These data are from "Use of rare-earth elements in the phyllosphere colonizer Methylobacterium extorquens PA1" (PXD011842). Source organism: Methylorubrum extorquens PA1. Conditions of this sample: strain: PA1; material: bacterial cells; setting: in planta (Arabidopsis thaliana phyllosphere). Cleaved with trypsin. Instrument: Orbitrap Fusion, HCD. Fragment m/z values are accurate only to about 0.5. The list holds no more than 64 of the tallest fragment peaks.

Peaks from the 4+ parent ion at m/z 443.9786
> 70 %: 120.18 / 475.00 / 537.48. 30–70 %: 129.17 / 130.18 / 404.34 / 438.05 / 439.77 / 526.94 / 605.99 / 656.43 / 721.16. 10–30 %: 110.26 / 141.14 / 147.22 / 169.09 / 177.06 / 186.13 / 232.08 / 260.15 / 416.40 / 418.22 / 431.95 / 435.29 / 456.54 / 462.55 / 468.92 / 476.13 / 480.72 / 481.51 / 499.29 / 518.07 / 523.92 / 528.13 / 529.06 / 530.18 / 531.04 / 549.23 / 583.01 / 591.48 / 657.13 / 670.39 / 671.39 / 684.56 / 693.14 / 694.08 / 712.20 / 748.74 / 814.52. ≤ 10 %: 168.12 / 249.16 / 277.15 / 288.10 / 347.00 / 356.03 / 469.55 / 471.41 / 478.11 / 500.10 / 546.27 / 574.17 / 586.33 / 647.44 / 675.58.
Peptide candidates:
1. QGFETHLRETEGQIK, probability 0.99
Mods: none
Elemental formula: C76H121N23O26
Share of listed intensity explained: 44%
Cleavages seen: 9 of 14
Protein match: Ferritin-like domain-containing protein (BK022_08380, A0A1S1P6T4)
Location: 47-61
Species: Methylorubrum extorquens
Measured neutral mass: 1771.885 Da
Order not fixed by the main ion series: Q1-G2, R8-T10, E11-Q13
Peaks accounted for:
110.26,imm(H)
120.18,imm(F)
129.17,y1-H2O
147.22,y1
168.12,b2-H2O
169.09,b2-NH3
186.13,b2
260.15,y2
404.34,y10+++
438.05,y11+++
439.77,prec-H2O++++
480.72,y8++
537.48,y9++
574.17,y5
605.99,y10++
656.43,y11++
721.16,y12++